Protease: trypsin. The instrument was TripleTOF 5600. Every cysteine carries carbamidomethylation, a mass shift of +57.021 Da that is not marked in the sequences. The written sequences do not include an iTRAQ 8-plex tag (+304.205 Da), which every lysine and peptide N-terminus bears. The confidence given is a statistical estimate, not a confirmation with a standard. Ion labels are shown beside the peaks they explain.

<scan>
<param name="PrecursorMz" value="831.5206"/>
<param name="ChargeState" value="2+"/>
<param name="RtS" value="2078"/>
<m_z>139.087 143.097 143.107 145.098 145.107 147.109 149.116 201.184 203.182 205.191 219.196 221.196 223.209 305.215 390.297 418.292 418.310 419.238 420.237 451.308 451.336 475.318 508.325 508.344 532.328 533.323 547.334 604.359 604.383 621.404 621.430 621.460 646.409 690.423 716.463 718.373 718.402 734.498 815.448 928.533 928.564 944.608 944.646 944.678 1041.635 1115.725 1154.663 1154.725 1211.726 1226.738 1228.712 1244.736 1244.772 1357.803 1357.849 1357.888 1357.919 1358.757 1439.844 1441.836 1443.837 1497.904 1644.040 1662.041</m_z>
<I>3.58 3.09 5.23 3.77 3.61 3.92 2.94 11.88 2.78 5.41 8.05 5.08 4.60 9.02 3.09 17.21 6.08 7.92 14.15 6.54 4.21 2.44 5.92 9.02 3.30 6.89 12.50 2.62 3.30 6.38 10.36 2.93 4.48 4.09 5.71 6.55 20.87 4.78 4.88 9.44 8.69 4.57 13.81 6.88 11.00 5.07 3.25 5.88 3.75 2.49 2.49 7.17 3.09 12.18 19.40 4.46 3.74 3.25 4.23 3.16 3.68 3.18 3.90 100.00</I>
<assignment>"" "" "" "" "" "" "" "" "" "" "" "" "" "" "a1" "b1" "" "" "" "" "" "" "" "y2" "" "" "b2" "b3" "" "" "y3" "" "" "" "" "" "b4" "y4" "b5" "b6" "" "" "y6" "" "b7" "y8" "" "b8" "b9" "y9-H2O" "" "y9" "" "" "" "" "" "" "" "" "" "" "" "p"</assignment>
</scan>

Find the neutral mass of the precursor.
Neutral mass = 2 × (m/z − 1.00728) = 1661.027 Da.

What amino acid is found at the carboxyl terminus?
K (lysine).

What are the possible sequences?
LEGNPIILGK
Estimated confidence: very strong

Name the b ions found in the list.
b1, b2, b3, b4, b5, b6, b7, b8 and b9.